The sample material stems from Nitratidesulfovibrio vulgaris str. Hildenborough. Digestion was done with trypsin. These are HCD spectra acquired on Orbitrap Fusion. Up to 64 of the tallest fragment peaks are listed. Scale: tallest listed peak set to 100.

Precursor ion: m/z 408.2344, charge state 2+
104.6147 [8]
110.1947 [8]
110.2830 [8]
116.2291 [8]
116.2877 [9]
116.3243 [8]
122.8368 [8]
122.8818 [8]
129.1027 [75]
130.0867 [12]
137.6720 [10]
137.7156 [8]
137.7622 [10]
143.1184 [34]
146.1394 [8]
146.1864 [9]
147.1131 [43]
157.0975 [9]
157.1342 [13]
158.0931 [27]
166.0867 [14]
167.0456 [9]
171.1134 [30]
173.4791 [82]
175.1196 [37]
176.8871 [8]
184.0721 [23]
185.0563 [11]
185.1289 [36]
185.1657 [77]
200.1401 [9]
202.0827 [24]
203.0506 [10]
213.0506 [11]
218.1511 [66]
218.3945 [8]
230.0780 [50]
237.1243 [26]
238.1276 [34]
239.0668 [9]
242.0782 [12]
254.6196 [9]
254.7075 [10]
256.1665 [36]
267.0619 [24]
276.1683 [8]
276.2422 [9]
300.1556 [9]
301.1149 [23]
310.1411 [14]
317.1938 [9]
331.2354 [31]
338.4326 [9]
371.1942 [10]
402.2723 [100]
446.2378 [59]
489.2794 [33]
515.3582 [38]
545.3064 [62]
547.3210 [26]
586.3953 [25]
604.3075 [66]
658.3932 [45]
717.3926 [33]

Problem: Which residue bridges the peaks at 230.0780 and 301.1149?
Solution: Spacing 71.0369 -> alanine (A), residue mass 71.0371.

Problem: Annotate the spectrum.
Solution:
y1	147.1131
y2	218.1511
y3	331.2354
y4	402.2723
y5	515.3582
y6	586.3953
b2	230.0780
b3	301.1149
y1-H2O	129.1027
y1-NH3	130.0867
y2-H2O	200.1401
b2-NH3	213.0506
a2	202.0827
int. AIA	256.1665
int. DAI	300.1556
int. DAIA	371.1942

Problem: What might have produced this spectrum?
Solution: NDAIALAK (0.99)

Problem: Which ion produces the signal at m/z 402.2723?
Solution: The peak at m/z 402.2723 belongs to y4, i.e. the last 4 residues (ALAK), charge 1+.

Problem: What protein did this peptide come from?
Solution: Translation initiation factor IF-3 (infC, Q728R6), residues 37 to 44.

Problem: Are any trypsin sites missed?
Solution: Missed sites: 0.

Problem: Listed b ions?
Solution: b2 and b3.